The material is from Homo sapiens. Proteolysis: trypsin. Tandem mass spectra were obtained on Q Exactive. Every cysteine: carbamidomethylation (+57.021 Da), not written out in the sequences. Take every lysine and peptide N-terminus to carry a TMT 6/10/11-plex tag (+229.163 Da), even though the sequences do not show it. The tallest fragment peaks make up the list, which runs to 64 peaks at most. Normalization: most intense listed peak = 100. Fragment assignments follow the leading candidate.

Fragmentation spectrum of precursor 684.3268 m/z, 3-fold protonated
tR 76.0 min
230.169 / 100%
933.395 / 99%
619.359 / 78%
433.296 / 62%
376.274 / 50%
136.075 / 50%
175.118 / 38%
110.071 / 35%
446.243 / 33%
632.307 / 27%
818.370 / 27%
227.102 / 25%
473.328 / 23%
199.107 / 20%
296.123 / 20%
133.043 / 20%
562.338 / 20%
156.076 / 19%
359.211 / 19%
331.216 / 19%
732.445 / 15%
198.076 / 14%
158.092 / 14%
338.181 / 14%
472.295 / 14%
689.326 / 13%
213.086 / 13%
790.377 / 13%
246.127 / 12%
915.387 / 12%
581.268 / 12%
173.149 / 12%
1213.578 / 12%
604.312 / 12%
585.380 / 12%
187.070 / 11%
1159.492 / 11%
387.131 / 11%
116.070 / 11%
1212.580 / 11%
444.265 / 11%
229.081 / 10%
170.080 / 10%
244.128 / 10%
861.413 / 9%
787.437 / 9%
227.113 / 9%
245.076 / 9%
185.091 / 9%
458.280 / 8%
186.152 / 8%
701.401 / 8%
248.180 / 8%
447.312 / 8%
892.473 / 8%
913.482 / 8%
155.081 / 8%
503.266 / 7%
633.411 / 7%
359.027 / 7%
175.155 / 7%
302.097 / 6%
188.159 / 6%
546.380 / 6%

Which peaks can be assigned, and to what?
133.043 is imm. C(cam), 230.169 is intact tag, 302.097 is int DGE, 331.216 is b(1), 376.274 is y(1), 387.131 is int PEC, 433.296 is y(2), 446.243 is b(2), 503.266 is b(3), 562.338 is y(3), 604.312 is a(4), 619.359 is y(4), 632.307 is b(4), 689.326 is b(5), 732.445 is y(5), 790.377 is a(6), 818.370 is b(6), 892.473 is y(6), 915.387 is b(7)-H2O, 933.395 is b(7), 1159.492 is b(9)

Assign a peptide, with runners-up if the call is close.
TDGEGEDPECLGEGK
Certainty: 99%